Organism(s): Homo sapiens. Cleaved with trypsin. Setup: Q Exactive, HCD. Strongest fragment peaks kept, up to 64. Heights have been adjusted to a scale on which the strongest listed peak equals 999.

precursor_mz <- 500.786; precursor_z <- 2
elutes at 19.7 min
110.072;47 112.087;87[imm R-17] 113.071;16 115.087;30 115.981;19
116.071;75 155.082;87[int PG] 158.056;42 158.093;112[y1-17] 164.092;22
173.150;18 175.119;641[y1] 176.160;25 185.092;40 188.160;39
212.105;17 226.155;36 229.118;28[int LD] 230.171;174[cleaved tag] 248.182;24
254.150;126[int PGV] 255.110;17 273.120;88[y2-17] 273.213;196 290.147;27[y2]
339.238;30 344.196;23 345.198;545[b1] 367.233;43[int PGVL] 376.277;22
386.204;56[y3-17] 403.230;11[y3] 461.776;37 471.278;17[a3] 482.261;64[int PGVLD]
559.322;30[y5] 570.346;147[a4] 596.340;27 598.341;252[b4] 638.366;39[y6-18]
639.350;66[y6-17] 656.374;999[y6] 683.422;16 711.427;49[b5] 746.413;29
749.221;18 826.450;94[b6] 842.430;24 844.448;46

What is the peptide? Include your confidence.
[+229.1629]-DPGVLDR
Match probability: 98%